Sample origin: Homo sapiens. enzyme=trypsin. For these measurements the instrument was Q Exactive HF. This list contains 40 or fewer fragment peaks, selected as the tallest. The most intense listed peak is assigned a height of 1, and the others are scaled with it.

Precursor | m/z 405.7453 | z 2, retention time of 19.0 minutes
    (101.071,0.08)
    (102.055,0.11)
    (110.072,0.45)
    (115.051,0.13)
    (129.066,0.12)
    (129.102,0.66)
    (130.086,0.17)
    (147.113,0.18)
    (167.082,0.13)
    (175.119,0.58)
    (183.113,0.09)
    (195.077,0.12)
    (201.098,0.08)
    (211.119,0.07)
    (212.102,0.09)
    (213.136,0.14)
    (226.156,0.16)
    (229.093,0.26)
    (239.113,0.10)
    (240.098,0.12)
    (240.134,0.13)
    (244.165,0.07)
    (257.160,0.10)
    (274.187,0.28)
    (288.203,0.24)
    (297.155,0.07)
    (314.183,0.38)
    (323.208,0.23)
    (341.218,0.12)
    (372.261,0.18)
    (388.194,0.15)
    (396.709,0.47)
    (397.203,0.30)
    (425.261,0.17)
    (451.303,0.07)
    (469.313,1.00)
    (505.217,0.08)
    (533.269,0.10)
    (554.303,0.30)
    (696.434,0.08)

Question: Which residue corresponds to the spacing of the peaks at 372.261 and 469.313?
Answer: Measured gap 97.052 versus residue mass 97.053: a match to proline (P).

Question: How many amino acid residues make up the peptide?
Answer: Number of residues: 9.

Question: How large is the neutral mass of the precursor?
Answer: It is 809.476 Da, since (m/z − 1.00728) × 2 gives that value.

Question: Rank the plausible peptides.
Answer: GGGGLPPKK [0.99]

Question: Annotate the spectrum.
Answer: 147.113 [y1+], 372.261 [y3+], 469.313 [y4+], 696.434 [y7+], 115.051 [b2+], 229.093 [b4+], 129.102 [y1-H2O+], 130.086 [y1-NH3+], 451.303 [y4-H2O+], 201.098 [a4+], 323.208 [internal PPK]